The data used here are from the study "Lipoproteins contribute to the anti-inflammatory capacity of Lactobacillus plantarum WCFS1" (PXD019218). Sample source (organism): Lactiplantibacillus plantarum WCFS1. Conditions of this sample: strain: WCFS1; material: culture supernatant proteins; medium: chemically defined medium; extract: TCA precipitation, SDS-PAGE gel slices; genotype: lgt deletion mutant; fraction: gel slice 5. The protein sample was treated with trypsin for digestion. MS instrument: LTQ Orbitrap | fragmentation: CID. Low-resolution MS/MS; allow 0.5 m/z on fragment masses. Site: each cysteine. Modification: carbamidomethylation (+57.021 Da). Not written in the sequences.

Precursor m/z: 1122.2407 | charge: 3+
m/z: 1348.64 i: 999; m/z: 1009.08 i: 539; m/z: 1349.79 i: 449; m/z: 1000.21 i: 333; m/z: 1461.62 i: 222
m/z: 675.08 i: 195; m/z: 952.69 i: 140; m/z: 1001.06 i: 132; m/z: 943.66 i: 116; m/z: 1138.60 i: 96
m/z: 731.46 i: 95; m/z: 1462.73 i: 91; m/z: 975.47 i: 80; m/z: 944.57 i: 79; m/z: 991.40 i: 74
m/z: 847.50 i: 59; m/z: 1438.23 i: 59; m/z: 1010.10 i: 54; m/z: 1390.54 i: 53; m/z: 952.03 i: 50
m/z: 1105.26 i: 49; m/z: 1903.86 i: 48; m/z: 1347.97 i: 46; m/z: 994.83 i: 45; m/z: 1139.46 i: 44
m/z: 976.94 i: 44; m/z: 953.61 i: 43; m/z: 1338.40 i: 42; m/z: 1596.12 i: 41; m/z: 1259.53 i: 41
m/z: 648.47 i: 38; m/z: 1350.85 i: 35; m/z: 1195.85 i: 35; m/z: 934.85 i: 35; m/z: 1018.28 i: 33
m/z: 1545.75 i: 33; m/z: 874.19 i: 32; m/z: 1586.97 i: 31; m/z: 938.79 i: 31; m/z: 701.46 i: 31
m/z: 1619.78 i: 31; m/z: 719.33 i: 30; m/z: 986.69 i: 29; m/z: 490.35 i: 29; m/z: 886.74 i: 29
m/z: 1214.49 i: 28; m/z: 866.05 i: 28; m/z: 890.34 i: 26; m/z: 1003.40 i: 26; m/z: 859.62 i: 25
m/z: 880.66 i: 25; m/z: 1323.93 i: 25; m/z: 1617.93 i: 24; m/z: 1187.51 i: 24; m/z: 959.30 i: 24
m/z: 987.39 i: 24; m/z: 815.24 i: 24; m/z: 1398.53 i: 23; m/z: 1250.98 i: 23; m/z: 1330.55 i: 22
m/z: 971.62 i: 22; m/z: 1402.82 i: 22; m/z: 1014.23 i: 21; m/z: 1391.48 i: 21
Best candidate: WADM[+15.9949]VAAEKQLMNDQGVIPIYQQASATLTR, probability 98%
Modifications: oxidation on M4; Monoisotopic mass: 3363.6591 Da; Precursor error: +12.2 ppm; Share of listed intensity explained: 74%; Bond coverage: 15 of 29; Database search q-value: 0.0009; Precursor neutral mass: 3363.700 Da
Peak annotations: 490.35 y4; 648.47 y6; 675.08 y12^2+; 719.33 y7; 731.46 y13^2+; 847.50 y8; 890.34 b8; 943.66 b17-H2O^2+ or y26-NH3^3+; 952.69 b17^2+; 975.47 y9; 1000.21 b18-H2O^2+; 1009.08 b18^2+; 1018.28 b9; 1138.60 y10; 1139.46 y10 isotope; 1338.40 y24^2+; 1348.64 y12; 1349.79 y12 isotope; 1390.54 b12; 1391.48 b12 isotope; 1402.82 b25^2+; 1438.23 b26^2+; 1461.62 y13; 1462.73 y13 isotope; 1617.93 y15; 1619.78 b14; 1903.86 b17